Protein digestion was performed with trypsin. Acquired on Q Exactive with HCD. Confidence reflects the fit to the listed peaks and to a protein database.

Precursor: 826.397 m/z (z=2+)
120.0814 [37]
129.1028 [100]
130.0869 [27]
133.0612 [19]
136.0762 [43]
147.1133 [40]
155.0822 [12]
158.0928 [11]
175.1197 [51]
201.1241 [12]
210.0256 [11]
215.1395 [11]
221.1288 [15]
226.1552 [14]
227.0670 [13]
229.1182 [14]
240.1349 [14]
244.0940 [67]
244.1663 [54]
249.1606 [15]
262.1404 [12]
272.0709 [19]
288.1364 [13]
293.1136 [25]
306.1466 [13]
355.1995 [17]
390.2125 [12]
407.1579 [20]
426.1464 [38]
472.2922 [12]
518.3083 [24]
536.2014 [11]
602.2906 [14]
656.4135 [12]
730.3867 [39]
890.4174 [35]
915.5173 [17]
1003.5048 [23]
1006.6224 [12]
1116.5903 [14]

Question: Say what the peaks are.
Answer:
m/z 129.1028: y1-H2O
m/z 130.0869: y1-NH3
m/z 136.0762: immonium Y
m/z 147.1133: y1
m/z 227.0670: b2-NH3
m/z 244.0940: b2
m/z 407.1579: b3
m/z 518.3083: y4
m/z 536.2014: b4
m/z 730.3867: y6
m/z 890.4174: y7
m/z 1003.5048: y8
m/z 1116.5903: y9

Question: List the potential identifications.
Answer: DQYELLC(cam)PDNTRK
Posterior probability: 99%

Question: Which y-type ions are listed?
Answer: y1, y4, y6, y7, y8 and y9.

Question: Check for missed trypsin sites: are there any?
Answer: Count: 1. Location: after R12.

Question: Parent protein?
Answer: Transferrin-like domain-containing protein (Tf, A0A286XED8, Cavia porcellus), residues 240 to 252.